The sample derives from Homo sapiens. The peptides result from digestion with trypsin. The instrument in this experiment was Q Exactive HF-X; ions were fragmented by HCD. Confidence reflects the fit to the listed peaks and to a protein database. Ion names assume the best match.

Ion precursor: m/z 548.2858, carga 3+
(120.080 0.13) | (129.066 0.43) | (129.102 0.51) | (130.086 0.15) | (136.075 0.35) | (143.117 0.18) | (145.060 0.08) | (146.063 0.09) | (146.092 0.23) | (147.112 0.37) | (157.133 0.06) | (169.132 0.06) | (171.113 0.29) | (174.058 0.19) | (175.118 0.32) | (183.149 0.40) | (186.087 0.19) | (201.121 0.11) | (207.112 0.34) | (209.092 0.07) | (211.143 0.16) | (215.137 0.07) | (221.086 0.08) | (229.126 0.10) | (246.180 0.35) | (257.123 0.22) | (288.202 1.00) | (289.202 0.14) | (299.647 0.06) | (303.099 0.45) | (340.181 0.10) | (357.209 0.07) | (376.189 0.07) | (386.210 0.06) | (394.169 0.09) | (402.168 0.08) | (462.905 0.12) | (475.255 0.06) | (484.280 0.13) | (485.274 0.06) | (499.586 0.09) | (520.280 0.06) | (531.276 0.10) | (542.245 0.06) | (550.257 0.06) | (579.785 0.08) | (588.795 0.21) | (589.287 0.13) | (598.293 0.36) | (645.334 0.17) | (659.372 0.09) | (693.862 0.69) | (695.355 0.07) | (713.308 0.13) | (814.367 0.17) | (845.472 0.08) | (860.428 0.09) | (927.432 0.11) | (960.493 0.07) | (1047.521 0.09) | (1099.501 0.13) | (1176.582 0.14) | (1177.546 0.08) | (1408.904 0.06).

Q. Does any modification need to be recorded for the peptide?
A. No modifications to list.

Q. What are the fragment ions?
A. 129.066 b2, 175.118 y1, 229.126 a3, 257.123 b3, 288.202 y2, 542.245 internal-PLESD, 579.785 y10-H2O++, 588.795 y10++, 645.334 y11++, 659.372 y5, 693.862 y12++, 845.472 y7, 960.493 y8, 1176.582 y10

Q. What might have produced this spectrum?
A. AGQPLESDSVKQDIR
Match probability: 99%

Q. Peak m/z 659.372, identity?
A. Identity of m/z 659.372: y5 - the last 5 residues (KQDIR), charge 1+.

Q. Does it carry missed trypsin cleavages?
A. 1 found, after K11.